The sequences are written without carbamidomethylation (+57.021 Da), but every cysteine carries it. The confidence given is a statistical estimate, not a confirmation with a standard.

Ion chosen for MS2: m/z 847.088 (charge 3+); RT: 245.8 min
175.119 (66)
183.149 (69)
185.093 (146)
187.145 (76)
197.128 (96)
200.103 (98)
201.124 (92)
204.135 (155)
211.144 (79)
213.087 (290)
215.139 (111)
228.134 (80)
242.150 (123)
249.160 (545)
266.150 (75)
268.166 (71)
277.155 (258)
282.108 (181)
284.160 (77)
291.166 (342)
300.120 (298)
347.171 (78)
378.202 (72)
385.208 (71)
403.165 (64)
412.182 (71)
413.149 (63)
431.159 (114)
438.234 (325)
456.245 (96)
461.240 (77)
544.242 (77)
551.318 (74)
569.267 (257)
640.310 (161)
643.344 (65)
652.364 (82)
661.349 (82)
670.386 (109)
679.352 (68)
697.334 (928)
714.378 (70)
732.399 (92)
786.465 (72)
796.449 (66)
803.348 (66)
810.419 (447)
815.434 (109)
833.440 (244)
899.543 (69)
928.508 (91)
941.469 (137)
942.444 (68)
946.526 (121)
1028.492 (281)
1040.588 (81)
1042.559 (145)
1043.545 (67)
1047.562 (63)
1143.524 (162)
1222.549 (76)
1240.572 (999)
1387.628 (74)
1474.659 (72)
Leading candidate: LYTTSLATLTSFPDSMLGAMFSGK, 0.99
Calculated mass: 2538.2386 Da | Intensity explained: 74% | From protein: BTB/POZ domain-containing protein KCTD21 (KCTD21, Q4G0X4) | Location: 13-36 | Precursor neutral mass: 2538.242 Da | Residues the ladder does not order: L1-Y2, T4-T10, A19-M20, G23-K24
Fragment ions: internal PD-CO at 185.09 | internal TL-CO at 187.15 | internal TL-H2O at 197.13 | internal SL at 201.12 | y2 at 204.14 | internal PD at 213.09 | internal TL at 215.14 | internal LGA at 242.15 | a2 at 249.16 | b2 at 277.16 | internal PDS-H2O at 282.11 | y3 at 291.17 | internal PDS at 300.12 | b3 at 378.20 | internal PDSM at 431.16 | y4 at 438.23 | b4-H2O at 461.24 | internal PDSML at 544.24 | y6 at 640.31 | b6-H2O at 661.35 | y7 at 697.33 | b7-H2O at 732.40 | y8 at 810.42 | b8-H2O at 833.44 | y9 at 941.47 | b9-H2O at 946.53 | y10 at 1028.49 | b10-H2O at 1047.56 | y11 at 1143.52 | y12-H2O at 1222.55 | y12 at 1240.57 | y13 at 1387.63 | y14 at 1474.66

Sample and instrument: Species sampled: Homo sapiens. Sample conditions: material: cell line; strain: OVCAR3. Proteolysis: trypsin. The experiment used HCD for fragmentation.